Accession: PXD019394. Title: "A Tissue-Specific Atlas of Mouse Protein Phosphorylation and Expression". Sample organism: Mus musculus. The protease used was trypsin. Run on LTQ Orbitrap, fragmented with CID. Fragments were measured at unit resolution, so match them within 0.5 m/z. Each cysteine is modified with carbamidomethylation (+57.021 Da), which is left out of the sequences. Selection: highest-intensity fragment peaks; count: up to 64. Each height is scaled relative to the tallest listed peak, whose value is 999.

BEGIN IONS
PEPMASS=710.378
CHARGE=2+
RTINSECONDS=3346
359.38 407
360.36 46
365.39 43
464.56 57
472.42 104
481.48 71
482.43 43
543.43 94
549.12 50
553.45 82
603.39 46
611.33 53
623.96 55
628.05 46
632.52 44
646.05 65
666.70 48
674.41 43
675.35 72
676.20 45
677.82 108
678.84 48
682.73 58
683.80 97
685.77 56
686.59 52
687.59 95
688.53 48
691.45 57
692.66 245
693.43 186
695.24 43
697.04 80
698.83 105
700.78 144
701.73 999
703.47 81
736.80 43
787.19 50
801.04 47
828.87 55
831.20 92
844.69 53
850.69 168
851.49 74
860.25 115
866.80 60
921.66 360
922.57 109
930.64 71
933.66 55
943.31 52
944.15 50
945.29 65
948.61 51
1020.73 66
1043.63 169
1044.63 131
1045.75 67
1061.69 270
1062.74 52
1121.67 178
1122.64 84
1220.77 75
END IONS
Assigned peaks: precursor-18^2 701.73, y3 359.38, y8 921.66, b10 1061.69, y10 1121.67, b10-18 1043.63, y7 850.69, y8+i 922.57, y4 472.42, y5 543.43, y10+i 1122.64, b6-17 553.45, y6 703.47, y11 1220.77, y7+i 851.49, b9-18 930.64, b5-18 481.48, y9 1020.73, b10+i 1062.74, b9 948.61, y3+i 360.36
Hits:
* QAVTVAFCALPSR 0.90
Mods: only the fixed ones; Monoisotopic mass: 1418.7340 Da; Share of listed intensity explained: 54%; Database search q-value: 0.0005; Protein: Ceramide-1-phosphate transfer protein (Cptp, Q8BS40); Protein positions: 158-170; Organism: Mus musculus; Precursor neutral mass: 1418.741 Da; Order taken from the database: Q1-A2, P11-R13